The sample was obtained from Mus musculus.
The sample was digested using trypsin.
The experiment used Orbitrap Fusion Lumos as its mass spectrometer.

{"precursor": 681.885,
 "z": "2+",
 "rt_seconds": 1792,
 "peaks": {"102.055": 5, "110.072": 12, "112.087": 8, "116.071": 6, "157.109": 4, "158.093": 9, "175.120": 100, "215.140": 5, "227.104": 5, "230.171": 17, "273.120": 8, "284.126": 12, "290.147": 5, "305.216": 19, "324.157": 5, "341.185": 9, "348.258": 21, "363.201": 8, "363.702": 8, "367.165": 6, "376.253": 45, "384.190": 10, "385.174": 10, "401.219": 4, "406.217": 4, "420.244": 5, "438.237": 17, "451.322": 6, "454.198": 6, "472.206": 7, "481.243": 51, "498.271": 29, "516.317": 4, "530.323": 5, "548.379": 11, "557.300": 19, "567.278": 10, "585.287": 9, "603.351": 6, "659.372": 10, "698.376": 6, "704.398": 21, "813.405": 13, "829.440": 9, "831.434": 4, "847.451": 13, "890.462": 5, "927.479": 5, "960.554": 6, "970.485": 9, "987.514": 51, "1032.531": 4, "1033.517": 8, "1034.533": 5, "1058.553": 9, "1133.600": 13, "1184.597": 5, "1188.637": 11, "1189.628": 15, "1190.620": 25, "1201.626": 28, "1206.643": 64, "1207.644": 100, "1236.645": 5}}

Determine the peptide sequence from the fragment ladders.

Charge 2+ and m/z 681.885 put the neutral mass of the precursor at 1361.755 Da.

From a start of water plus a proton (19.018), the y ions read from the C-terminal end:
y1 175.120: +156.102 = R
y2 290.147: +115.027 = D
y4 516.317: +226.170 = possibly L/I + L/I
y5 603.351: +87.034 = S
y6 704.398: +101.047 = T
y? 890.462: +186.064 = perhaps W, or A + D, or E + G (order unknown)
y? 987.514: +97.052 = P
Last y ion to MH+: 375.25 = A with the terminal +304.21

From a start of one proton (1.007), the b ions read from the N-terminal end:
b1 376.253: +375.246 = A with the terminal +304.21
b3 530.323: +154.070 = perhaps G + P (order unknown)
b4 659.372: +129.049 = E
b6 847.451: +188.079 = perhaps G + M, or S + T (order unknown)

Joining the ladders at b 530.323 and y 890.462: 57.01 = G

From these steps alone: [+304.2071]-APGETS[gap 226.170]DR.

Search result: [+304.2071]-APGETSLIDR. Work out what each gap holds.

LI accounts for the 226.170 gap (calc. 226.168).
Calculated mass 1361.748 Da; observed 1361.755 Da.

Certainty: 99%
Matched peaks: immonium E = 102.055 | immonium R-NH3 = 112.087 | y1-H2O = 157.109 | y1-NH3 = 158.093 | y1 = 175.120 | y2-NH3 = 273.120 | int PGE = 284.126 | y2 = 290.147 | tag ion = 305.216 | a1 = 348.258 | b1 = 376.253 | int PGET = 385.174 | int PGETS = 472.206 | y4 = 516.317 | b3 = 530.323 | int PGETSL = 585.287 | y5 = 603.351 | b4 = 659.372 | y6 = 704.398 | b6-H2O = 829.440 | b6 = 847.451 | y8 = 890.462 | y9-NH3 = 970.485 | y9 = 987.514